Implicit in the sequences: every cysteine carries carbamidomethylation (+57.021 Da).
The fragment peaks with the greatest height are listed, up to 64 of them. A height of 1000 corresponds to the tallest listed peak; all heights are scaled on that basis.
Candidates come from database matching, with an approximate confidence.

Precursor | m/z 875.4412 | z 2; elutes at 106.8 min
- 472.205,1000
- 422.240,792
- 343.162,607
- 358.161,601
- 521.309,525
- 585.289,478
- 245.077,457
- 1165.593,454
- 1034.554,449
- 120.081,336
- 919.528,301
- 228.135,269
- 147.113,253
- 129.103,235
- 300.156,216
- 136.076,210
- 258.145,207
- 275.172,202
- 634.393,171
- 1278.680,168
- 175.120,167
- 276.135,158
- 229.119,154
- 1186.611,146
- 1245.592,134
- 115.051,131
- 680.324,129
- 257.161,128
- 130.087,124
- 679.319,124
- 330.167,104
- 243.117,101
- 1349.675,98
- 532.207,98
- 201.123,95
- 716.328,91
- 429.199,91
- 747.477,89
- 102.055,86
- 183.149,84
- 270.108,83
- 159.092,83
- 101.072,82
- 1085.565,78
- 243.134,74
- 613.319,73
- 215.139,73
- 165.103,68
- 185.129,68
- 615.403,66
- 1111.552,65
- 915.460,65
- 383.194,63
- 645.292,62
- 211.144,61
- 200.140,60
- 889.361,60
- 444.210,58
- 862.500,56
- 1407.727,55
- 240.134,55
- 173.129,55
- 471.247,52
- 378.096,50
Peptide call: (carb)-ALDELMDGDIIVFQK
Conf.: 99%
Modifications: carbamylation on the N-terminus
Chemical formula: C77H124N18O26S
Calculated mass: 1748.8655 Da
Intensity explained: 77%
Bond coverage: 14 of 14
Protein match: Ubiquitin carboxyl-terminal hydrolase 7 (USP7, Q93009)
Position in protein: 756-770
Taxon: Homo sapiens
Peak labels: immonium Q 101.072, immonium E 102.055, b1 115.051, immonium F 120.081, y1-H2O 129.103, y1-NH3 130.087, y1 147.113, a2 200.140, internal LD-CO 201.123, internal EL-CO 215.139, b2 228.135, internal LD 229.119, internal EL 243.134, internal DE 245.077, y2-H2O 257.161, y2-NH3 258.145, y2 275.172, internal FQ 276.135, b3 343.162, internal LDE 358.161, y3 422.240, a4 444.210, internal LDEL 471.247, b4 472.205, y4 521.309, b5 585.289, y5 634.393, b6 716.328, y6 747.477, y7 862.500, y8 919.528, y9 1034.554, y10 1165.593, y11 1278.680, y12 1407.727

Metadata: The sample under study is from Homo sapiens. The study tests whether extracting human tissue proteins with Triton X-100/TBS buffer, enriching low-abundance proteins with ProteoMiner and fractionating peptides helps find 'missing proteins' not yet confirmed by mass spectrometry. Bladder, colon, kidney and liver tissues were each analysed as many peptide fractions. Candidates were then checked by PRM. The sample: material: bladder tissue; method: LC-MS/MS, Q Exactive HF. Protease: trypsin. Ions fragmented via HCD.